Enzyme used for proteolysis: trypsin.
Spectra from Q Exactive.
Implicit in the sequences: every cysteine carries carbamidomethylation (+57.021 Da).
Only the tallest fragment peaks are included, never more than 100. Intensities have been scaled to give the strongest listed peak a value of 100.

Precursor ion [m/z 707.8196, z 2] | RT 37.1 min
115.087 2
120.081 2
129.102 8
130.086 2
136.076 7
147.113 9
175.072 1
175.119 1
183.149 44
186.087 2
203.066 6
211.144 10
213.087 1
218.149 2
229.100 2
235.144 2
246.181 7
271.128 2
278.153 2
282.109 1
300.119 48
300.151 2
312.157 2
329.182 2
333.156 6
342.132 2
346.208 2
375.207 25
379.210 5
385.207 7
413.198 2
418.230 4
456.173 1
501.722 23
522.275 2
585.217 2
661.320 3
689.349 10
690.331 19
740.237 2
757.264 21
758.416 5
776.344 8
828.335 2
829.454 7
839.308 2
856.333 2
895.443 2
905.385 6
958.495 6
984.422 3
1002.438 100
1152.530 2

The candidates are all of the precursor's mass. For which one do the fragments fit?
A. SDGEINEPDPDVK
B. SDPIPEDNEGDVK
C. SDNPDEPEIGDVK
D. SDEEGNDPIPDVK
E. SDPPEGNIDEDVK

SDPIPEDNEGDVK, option B. b and y ions matched to peaks: 3 for A, 10 for B, 5 for C, 3 for D and 4 for E.

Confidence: almost certain, 99%
Ion assignments:
m/z 1002.438: y9
m/z 300.119: b3
m/z 183.149: int. PI-CO
m/z 501.722: y9++
m/z 211.144: int. PI
m/z 147.113: y1
m/z 776.344: y7
m/z 129.102: y1-H2O
m/z 246.181: y2
m/z 905.385: y8
m/z 203.066: b2
m/z 418.230: y4
m/z 984.422: y9-H2O
m/z 661.320: y6
m/z 585.217: int. PEDNE
m/z 342.132: int. PED
m/z 130.086: y1-NH3
m/z 175.072: a2
m/z 282.109: b3-H2O
m/z 456.173: int. PEDN
m/z 213.087: int. DP